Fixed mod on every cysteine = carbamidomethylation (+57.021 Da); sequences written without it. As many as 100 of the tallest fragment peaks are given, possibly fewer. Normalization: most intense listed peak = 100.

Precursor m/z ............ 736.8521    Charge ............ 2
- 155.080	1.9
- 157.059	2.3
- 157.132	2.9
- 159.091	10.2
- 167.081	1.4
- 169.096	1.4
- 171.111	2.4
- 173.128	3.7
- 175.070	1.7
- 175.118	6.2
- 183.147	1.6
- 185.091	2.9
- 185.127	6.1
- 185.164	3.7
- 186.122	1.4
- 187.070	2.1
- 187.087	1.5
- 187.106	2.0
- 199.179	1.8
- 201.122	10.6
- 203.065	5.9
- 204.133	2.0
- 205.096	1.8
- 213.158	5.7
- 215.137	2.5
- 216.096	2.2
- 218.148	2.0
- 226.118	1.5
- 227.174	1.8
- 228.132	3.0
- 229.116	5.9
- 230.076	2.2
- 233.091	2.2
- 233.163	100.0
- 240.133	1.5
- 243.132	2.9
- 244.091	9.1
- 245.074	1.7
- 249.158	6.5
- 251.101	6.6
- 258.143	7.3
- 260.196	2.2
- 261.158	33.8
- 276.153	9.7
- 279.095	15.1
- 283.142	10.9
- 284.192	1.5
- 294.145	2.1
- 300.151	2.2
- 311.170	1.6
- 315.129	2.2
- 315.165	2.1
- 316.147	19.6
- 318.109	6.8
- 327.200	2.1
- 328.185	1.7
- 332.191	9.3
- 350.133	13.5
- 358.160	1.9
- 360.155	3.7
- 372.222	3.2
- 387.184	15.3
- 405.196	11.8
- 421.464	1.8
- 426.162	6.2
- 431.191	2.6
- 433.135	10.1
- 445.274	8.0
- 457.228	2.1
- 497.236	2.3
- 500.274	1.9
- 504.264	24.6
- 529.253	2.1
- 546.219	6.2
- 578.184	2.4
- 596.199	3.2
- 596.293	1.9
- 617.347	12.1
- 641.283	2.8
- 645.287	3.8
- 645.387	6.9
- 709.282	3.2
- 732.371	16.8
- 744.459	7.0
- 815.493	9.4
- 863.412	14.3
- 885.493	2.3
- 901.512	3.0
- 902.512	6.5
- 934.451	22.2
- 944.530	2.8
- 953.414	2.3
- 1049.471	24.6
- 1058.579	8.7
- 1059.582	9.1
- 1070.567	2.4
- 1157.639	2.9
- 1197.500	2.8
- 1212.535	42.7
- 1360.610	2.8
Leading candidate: LFYDAMDIVEEK - confident
Mods: none | Formula: C67H101N13O22S | Calculated monoisotopic mass: 1471.6905 Da | Error: -0.6 ppm | Intensity explained: 62% | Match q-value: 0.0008 | Measured neutral mass: 1471.690 Da | Order taken from the database: L1-F2, E11-K12
Interpreted peaks:
185.16	internal IV-CO
187.07	internal DA
201.12	internal DI-CO
213.16	internal IV
229.12	internal DI
233.16	a2
251.10	internal YD-CO
258.14	y2-H2O
261.16	b2
276.15	y2
279.10	internal YD
318.11	internal DAM
328.19	internal DIV
350.13	internal YDA
358.16	internal VEE
360.16	internal MDI
387.18	y3-H2O
405.20	y3
426.16	internal FYD
431.19	internal AMDI
433.14	internal DAMD
457.23	internal DIVE
504.26	y4
617.35	y5
732.37	y6
863.41	y7
934.45	y8
1049.47	y9
1212.54	y10

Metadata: Peptides were produced with trypsin as the protease. For these measurements the instrument was Q Exactive.